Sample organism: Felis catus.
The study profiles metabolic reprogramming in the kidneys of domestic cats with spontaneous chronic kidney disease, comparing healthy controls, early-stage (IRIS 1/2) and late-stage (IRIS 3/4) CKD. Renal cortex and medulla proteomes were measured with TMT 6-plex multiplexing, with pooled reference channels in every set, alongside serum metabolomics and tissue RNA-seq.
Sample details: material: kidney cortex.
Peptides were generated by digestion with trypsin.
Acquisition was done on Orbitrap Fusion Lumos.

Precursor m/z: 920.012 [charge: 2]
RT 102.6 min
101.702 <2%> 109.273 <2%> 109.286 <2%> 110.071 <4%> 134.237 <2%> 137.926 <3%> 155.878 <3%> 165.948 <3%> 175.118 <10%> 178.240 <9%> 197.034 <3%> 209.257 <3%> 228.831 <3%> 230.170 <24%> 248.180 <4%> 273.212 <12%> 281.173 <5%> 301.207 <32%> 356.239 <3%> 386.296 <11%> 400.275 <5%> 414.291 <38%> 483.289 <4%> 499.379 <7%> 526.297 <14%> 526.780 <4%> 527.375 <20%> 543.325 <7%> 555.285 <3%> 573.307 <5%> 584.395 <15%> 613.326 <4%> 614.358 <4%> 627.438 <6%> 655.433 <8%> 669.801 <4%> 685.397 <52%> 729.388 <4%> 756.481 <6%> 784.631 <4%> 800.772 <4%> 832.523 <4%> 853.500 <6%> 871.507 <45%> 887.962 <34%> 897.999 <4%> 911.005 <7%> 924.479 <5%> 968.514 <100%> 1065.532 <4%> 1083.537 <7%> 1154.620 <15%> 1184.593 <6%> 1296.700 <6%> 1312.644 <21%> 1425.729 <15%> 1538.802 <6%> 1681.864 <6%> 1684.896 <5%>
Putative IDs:
#1 (tmt)-ALIGATDPADAAPGTIR, 99%
Intensity explained: 77%; Bonds covered: 11 of 16; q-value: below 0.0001; Source protein: nucleoside-diphosphate kinase (A0ABI7WED9); Position in protein: 106-122; Measured neutral mass: 1838.009 Da; Order not shown by the fragments: P8-D10, P13-I16
Interpreted peaks: y(1) (175.118), y(5) (543.325), y(6) (614.358), y(7) (685.397), y(10) (968.514), y(11) (1083.537), y(12) (1184.593), y(14) (1312.644), y(15) (1425.729), y(16) (1538.802), b(1) (301.207), b(2) (414.291), b(3) (527.375), b(4) (584.395), b(5) (655.433), b(6) (756.481), b(7) (871.507), b(10) (1154.620), b(12) (1296.700), y(5)-17 (526.297), y(11)-18 (1065.532), b(7)-18 (853.500), a(1) (273.212), a(2) (386.296), a(3) (499.379), a(5) (627.438), parent-18^2 (911.005), whole tag (230.170)